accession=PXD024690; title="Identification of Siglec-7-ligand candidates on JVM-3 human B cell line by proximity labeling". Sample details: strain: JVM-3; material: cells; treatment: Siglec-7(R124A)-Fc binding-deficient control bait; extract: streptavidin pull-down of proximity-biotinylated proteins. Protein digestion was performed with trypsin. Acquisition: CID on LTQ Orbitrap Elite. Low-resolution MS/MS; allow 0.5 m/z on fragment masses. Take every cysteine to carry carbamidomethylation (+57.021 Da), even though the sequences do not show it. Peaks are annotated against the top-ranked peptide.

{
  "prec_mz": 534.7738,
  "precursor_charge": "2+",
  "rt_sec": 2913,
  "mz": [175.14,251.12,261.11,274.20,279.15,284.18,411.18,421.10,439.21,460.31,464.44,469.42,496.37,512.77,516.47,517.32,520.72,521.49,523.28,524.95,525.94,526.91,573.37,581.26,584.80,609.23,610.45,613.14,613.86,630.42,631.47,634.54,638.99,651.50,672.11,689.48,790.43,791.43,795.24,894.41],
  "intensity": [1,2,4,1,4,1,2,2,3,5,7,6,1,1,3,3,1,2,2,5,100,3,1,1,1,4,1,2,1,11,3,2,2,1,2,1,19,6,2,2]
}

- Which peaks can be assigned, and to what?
  175.14: y1, 274.20: y2, 460.31: y3, 630.42: y5, 790.43: y6, 464.44: y7 2+, 279.15: b2, 439.21: b3, 609.23: b5, 894.41: b7, 261.11: b2-H2O, 251.12: a2, 525.94: p-H2O 2+, 631.47: y5 isotope, 791.43: y6 isotope

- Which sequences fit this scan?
  1. (+27.99)-LHCGLWVR [0.90]

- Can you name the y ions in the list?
  y1, y2, y3, y5, y6 and y7.

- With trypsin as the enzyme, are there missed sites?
  None.

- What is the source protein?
  Large ribosomal subunit protein bL35m (MRPL35, Q9NZE8), residues 117 to 124.

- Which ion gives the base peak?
  m/z 525.94 represents p-H2O 2+, namely the whole peptide after loss of water.